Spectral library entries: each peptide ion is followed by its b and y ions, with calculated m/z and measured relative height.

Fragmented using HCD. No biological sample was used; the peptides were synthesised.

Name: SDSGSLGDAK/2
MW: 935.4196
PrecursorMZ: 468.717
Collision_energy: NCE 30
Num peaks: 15
147.113 130 y1+
203.066 682 b2+
218.150 387 y2+
290.098 57 b3+
295.661 8 y6++
333.177 60 y3+
347.120 11 b4+
367.688 18 y8++
390.198 313 y4+
434.152 19 b5+
503.282 234 y5+
590.314 278 y6+
647.336 431 y7+
734.368 999 y8+
849.395 109 y9+

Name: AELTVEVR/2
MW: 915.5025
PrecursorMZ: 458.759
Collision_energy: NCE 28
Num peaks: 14
175.119 50 y1+
201.087 774 b2+
251.653 13 y4++
274.187 161 y2+
302.177 30 y5++
314.171 87 b3+
358.719 83 y6++
403.230 196 y3+
415.219 39 b4+
423.240 3 y7++
502.298 414 y4+
603.346 922 y5+
716.430 999 y6+
845.473 35 y7+

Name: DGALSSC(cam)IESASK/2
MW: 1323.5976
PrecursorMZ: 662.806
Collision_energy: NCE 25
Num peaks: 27
147.113 57 y1+
173.056 193 b2+
234.145 70 y2+
244.093 878 b3+
305.182 46 y3+
357.177 250 b4+
392.214 122 y4+
397.689 6 y7++
441.205 14 y8++
444.209 123 b5+
484.721 26 y9++
521.257 100 y5+
531.241 23 b6+
541.263 213 y10++
576.782 41 y11++
605.293 25 y12++
634.341 88 y6+
691.272 23 b7+
794.371 149 y7+
804.356 15 b8+
881.403 403 y8+
933.398 26 b9+
968.435 999 y9+
1081.519 199 y10+
1091.467 7 b11+
1152.557 9 y11+
1178.499 9 b12+

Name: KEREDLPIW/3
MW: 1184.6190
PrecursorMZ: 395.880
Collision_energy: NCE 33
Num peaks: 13
205.097 999 y1+
258.145 5 b2+
272.148 12 b4++
318.181 17 y2+
329.661 516 b5++
386.203 688 b6++
414.246 12 b3+
434.730 915 b7++
491.272 38 b8++
543.289 18 b4+
658.315 497 b5+
771.400 504 b6+
868.452 22 b7+

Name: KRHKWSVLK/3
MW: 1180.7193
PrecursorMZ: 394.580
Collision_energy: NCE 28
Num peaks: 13
147.113 999 y1+
260.197 205 y2+
275.682 507 b4++
368.722 353 b5++
412.238 156 b6++
422.262 252 b3+
446.297 337 y4+
449.269 190 y7++
461.772 970 b7++
518.314 697 b8++
527.319 882 y8++
550.357 197 b4+
632.377 391 y5+

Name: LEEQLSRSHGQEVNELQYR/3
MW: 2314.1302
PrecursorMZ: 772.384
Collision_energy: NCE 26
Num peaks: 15
243.134 204 b2+
540.775 268 b9++
569.286 657 b10++
633.315 356 b11++
697.837 999 b12++
708.367 269 y5+
747.371 860 b13++
822.410 830 y6+
851.916 921 y14++
908.458 709 y15++
921.479 296 y7+
972.488 608 y16++
1037.009 852 y17++
1050.521 315 y8+
1235.601 296 y10+

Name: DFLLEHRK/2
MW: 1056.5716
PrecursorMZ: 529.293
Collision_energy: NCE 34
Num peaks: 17
147.113 237 y1+
263.103 999 b2+
285.161 32 y4++
303.214 107 y2+
341.703 210 y5++
376.187 385 b3+
398.245 465 y6++
440.273 596 y3+
456.240 35 b7++
471.780 252 y7++
489.271 43 b4+
569.315 749 y4+
618.313 11 b5+
682.399 937 y5+
755.372 13 b6+
795.484 450 y6+
911.473 27 b7+

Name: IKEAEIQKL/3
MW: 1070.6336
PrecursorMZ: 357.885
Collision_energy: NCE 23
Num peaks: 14
132.102 559 y1+
242.186 58 b2+
251.173 173 y4++
260.197 397 y2+
286.158 182 b5++
371.229 519 b3+
388.255 383 y3+
442.266 118 b4+
470.777 652 b8++
479.782 999 y8++
501.340 335 y4+
571.309 424 b5+
684.393 45 b6+
812.451 60 b7+

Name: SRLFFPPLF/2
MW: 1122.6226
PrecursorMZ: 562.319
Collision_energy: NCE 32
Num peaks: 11
166.086 313 y1+
279.170 110 y2+
326.184 29 b5++
374.711 479 b6++
376.223 42 y3+
423.237 222 b7++
473.276 324 y4+
504.293 80 b4+
651.361 999 b5+
748.414 76 b6+
958.551 216 b8+

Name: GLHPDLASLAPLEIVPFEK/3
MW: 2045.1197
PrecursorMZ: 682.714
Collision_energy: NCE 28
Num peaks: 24
147.113 40 y1+
171.113 21 b2+
276.155 31 y2+
308.172 37 b3+
396.206 59 b8++
423.224 18 y3+
452.748 91 b9++
488.267 100 b10++
520.277 446 y4+
536.308 999 y9++
571.826 83 y10++
593.335 22 b12++
619.345 175 y5+
633.336 25 b6+
657.856 71 b13++
704.373 67 b7+
714.398 26 b14++
732.429 193 y6+
791.405 230 b8+
861.472 322 y7+
904.489 253 b9+
974.556 118 y8+
975.526 739 b10+
1071.609 501 y9+

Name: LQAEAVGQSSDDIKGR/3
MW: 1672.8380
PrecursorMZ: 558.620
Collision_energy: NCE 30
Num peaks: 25
175.119 79 y1+
232.140 91 y2+
242.150 598 b2+
294.677 25 y5++
313.187 144 b3+
360.235 97 y3+
395.706 40 y7++
439.222 83 y8++
442.230 34 b4+
473.319 89 y4+
503.252 79 y9++
513.267 37 b5+
531.762 547 y10++
581.297 387 y11++
588.346 70 y5+
616.815 374 y12++
681.336 275 y13++
703.373 72 y6+
716.855 999 y14++
780.884 77 y15++
790.405 144 y7+
877.437 329 y8+
1005.496 76 y9+
1062.517 316 y10+
1161.586 44 y11+

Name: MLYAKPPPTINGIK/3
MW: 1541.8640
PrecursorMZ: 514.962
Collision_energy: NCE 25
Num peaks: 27
147.113 14 y1+
245.132 230 b2+
272.676 2 y5++
317.218 5 y3+
352.694 5 b6++
371.727 5 y7++
401.220 20 b7++
408.195 23 b3+
420.253 21 y8++
431.261 10 y4+
449.746 4 b8++
468.779 214 y9++
479.232 7 b4+
532.827 116 y10++
544.345 11 y5+
568.345 92 y11++
607.327 5 b5+
642.344 2 b12++
645.393 25 y6+
649.877 999 y12++
704.380 9 b6+
706.419 307 y13++
742.446 49 y7+
839.499 50 y8+
936.551 395 y9+
999.533 2 b9+
1064.646 6 y10+